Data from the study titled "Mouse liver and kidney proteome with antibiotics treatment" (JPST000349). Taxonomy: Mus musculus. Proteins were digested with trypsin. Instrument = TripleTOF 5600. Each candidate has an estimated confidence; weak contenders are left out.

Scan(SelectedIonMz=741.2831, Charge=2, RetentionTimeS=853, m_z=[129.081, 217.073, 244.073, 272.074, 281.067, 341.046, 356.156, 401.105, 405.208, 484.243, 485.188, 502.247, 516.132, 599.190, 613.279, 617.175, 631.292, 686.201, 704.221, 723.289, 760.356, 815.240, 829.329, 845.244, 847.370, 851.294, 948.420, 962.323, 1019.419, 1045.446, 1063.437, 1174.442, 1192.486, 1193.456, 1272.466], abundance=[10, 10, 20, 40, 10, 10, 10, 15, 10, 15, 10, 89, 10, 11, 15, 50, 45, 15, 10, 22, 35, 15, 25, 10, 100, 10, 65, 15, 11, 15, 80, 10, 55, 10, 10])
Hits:
1) EC[Carbamidomethyl]EDTSEEPEEK (prob. 99%)
PTMs: carbamidomethylation on C2
Elemental formula: C57H88N14O30S
Calculated mass: 1480.5511 Da
Precursor mass error: +0.3 ppm
Share of listed intensity explained: 65%
Bonds covered: 6 of 11
Protein match: Large neutral amino acids transporter small subunit 4 (Slc43a2, Q8CGA3)
Protein positions: 391-402
Organism: Mus musculus
Observed mass: 1480.552 Da
Order not shown by the fragments: E1-C2, S6-E7, P9-K12
Ions assigned:
272.074 → b(2)-H2O
401.105 → b(3)-H2O
484.243 → y(4)-H2O
485.188 → internal EEPE
502.247 → y(4)
516.132 → b(4)-H2O
613.279 → y(5)-H2O
631.292 → y(5)
704.221 → b(6)-H2O
847.370 → y(7)
948.420 → y(8)
962.323 → b(8)-H2O
1045.446 → y(9)-H2O
1063.437 → y(9)
1192.486 → y(10)